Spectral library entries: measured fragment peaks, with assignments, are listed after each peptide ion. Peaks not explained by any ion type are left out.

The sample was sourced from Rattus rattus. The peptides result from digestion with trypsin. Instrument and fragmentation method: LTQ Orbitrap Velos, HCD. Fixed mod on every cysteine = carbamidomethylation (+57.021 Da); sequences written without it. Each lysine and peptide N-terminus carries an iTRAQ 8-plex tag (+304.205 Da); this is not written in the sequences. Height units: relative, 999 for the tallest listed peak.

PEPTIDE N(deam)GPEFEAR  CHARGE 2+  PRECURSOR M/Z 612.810
[805.3837,999] "y(7)",[788.3664,137] "y(7)-NH3",[787.3717,49] "y(7)-H2O",[748.3615,79] "y(6)",[703.3526,109] "b(4)",[651.3130,36] "y(5)",
[522.2673,245] "y(4)",[505.2418,60] "y(4)-NH3",[503.2147,53] "PEFE internal",[477.2585,151] "b(2)",[420.2361,516] "b(1)",[403.1975,53] "y(7)++",
[375.2013,43] "y(3)",[374.1704,84] "PEF internal",[284.1239,189] "GPE internal",[277.1185,124] "EF internal",[266.1126,32] "GPE-H2O internal",[259.1089,32] "EF-H2O internal",
[249.1235,60] "EF-CO internal",[246.1560,706] "y(2)",[229.1298,143] "y(2)-NH3",[227.1026,226] "PE internal",[199.1077,67] "PE-CO internal",[175.1189,641] "y(1)",
[158.0924,219] "y(1)-NH3",[157.1077,39] "y(1)-H2O",[155.0816,106] "GP internal",[127.0865,83] "GP-CO internal",[112.0870,62] "imm(R-NH3)",[102.0551,64] "imm(E)"
Confidence in the match: very high, 99%

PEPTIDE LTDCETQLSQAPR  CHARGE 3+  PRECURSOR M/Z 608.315
[1006.4750,75] "b(6)-H2O",[923.4432,187] "b(5)",[900.4883,188] "y(8)",[895.4474,94] "a(5)",[799.4421,255] "y(7)",[794.3986,181] "b(4)",
[782.4174,185] "y(7)-NH3",[766.4040,130] "a(4)",[671.3831,652] "y(6)",[634.3679,740] "b(3)",[616.3588,80] "b(3)-H2O",[558.2996,999] "y(5)",
[541.2734,64] "y(5)-NH3",[519.3404,187] "b(2)",[501.3299,172] "b(2)-H2O",[471.2675,191] "y(4)",[454.2407,108] "y(4)-NH3",[418.2935,939] "b(1)",
[390.2979,142] "a(1)",[343.2109,244] "y(3)",[329.1814,53] "QLS internal",[326.1821,158] "y(3)-NH3",[311.1714,79] "QLS-H2O internal",[305.2091,190] "whole tag",
[290.0808,94] "CE internal",[287.1351,72] "SQA internal",[276.0650,76] "DC internal",[272.1718,413] "y(2)",[255.1453,709] "y(2)-NH3",[230.1134,157] "TQ internal",
[217.0816,73] "TD internal",[216.0979,212] "SQ internal",[212.1027,74] "TQ-H2O internal",[199.0712,158] "TD-H2O internal",[175.1190,279] "y(1)",[158.0924,94] "y(1)-NH3",
[133.0431,273] "imm(C(cam))",[102.0550,246] "imm(E)",[101.0709,203] "imm(Q)"
Confidence in the match: very high, 99%